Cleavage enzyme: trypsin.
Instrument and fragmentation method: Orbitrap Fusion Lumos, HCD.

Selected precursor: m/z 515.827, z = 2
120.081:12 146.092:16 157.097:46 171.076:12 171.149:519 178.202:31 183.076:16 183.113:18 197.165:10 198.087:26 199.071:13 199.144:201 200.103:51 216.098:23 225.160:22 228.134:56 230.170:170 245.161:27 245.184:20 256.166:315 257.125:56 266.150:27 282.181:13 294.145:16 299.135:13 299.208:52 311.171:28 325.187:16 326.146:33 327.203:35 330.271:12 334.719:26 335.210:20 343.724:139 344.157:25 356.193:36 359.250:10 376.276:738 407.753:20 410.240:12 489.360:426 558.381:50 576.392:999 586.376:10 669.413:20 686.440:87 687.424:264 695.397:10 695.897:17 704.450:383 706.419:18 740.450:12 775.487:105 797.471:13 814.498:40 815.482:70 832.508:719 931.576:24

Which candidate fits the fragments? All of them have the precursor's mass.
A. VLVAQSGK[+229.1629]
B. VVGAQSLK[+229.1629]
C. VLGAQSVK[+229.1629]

Option B.

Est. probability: 0.99
Peak labels:
| m/z | ion |
|---|---|
| 157.10 | internal VG |
| 171.15 | a2 |
| 198.09 | internal QS-H2O |
| 199.14 | b2 |
| 200.10 | internal AQ |
| 216.10 | internal QS |
| 228.13 | internal VGA |
| 230.17 | intact tag |
| 256.17 | b3 |
| 257.13 | internal GAQ |
| 299.21 | a4 |
| 327.20 | b4 |
| 343.72 | y4-H2O^2 |
| 344.16 | internal GAQS |
| 356.19 | internal VGAQ |
| 359.25 | y1-NH3 |
| 376.28 | y1 |
| 407.75 | y6-H2O^2 |
| 489.36 | y2 |
| 558.38 | y3-H2O |
| 576.39 | y3 |
| 686.44 | y4-H2O |
| 687.42 | y4-NH3 |
| 704.45 | y4 |
| 775.49 | y5 |
| 814.50 | y6-H2O |
| 815.48 | y6-NH3 |
| 832.51 | y6 |
| 931.58 | y7 |